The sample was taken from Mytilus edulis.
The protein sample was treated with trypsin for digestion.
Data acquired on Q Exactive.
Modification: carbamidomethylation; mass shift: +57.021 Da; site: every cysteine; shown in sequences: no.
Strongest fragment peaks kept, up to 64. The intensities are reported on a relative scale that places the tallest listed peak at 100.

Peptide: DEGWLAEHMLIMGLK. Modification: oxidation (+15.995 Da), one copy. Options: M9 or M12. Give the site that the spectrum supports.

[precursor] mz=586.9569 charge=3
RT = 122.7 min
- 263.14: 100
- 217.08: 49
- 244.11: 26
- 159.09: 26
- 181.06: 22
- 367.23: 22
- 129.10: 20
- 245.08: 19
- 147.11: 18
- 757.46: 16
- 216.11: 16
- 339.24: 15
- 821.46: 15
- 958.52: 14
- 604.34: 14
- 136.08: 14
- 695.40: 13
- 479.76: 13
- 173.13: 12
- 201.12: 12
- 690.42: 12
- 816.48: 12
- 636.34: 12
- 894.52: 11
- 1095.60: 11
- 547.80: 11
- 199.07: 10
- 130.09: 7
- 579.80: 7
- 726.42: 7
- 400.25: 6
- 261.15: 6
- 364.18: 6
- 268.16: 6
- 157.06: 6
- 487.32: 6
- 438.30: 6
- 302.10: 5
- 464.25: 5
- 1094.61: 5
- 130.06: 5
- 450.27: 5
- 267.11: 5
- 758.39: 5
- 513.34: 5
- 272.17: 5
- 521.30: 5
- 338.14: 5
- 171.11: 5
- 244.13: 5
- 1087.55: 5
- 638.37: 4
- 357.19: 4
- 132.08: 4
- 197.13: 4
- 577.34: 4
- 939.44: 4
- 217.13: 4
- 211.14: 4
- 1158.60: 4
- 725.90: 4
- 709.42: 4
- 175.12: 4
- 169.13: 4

The modification is assigned to M12: DEGWLAEHMLIM[+15.9949]GLK. Placement on M12 fits y4 at 464.25, y5 at 577.34 and y6 at 690.42; placement on M9 does not.

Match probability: 99%
Fragment assignments: 129.10 -> y1-H2O | 130.09 -> y1-NH3 | 147.11 -> y1 | 159.09 -> Imm-W | 217.08 -> a2 | 245.08 -> b2 | 302.10 -> b3 | 338.14 -> internal AEH | 400.25 -> y4-CH4SO | 464.25 -> y4 | 479.76 -> y8 2+ | 513.34 -> y5-CH4SO | 547.80 -> y10-CH4SO 2+ | 577.34 -> y5 | 579.80 -> y10 2+ | 604.34 -> y11-CH4SO 2+ | 636.34 -> y11 2+ | 690.42 -> y6 | 757.46 -> y7-CH4SO | 821.46 -> y7 | 894.52 -> y8-CH4SO | 958.52 -> y8 | 1087.55 -> y9 | 1158.60 -> y10